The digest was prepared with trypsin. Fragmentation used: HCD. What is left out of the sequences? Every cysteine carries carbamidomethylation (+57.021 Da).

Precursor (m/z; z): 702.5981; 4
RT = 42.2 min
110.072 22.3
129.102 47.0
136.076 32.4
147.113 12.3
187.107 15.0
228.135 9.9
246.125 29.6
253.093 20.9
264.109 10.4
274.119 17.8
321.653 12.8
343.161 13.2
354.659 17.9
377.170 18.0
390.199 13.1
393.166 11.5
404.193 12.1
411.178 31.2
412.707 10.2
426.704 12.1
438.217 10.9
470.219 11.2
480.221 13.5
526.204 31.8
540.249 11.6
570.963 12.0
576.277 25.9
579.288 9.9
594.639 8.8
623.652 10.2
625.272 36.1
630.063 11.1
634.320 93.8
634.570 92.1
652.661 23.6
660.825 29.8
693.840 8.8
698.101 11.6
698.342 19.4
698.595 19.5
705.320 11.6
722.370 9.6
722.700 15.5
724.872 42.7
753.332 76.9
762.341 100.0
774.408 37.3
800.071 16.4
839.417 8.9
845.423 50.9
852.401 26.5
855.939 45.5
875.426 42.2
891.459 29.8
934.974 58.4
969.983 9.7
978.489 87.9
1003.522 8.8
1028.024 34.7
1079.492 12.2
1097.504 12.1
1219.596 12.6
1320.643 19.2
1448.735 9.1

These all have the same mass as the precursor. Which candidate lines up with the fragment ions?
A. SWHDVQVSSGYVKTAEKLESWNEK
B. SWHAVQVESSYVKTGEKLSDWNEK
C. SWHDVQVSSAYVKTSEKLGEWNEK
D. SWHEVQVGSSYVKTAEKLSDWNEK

Best fit: C

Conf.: 0.99
Ion assignments: 147.113 y1 | 390.199 y3 | 576.277 y4 | 705.320 y5 | 762.341 y6 | 875.426 y7 | 438.217 y7++ | 1003.522 y8 | 1219.596 y10 | 1320.643 y11 | 660.825 y11++ | 1448.735 y12 | 724.872 y12++ | 774.408 y13++ | 855.939 y14++ | 570.963 y14+++ | 891.459 y15++ | 594.639 y15+++ | 934.974 y16++ | 623.652 y16+++ | 978.489 y17++ | 652.661 y17+++ | 1028.024 y18++ | 845.423 y22+++ | 634.320 y22++++ | 274.119 b2 | 411.178 b3 | 526.204 b4 | 625.272 b5 | 753.332 b6 | 377.170 b6++ | 852.401 b7 | 426.704 b7++ | 470.219 b8++ | 1097.504 b10 | 129.102 y1-H2O | 969.983 y17-NH3++ | 393.166 b3-H2O | 1079.492 b10-H2O | 540.249 b10-H2O++ | 246.125 a2 | 698.101 parent-H2O++++ | 698.342 parent-NH3++++ | 187.107 int. VS | 228.135 int. VQ | 253.093 int. HD | 343.161 int. DVQ | 480.221 int. HDVQ | 110.072 immonium H | 136.076 immonium Y | 634.570 y22++++ isotope | 698.595 parent-NH3++++ isotope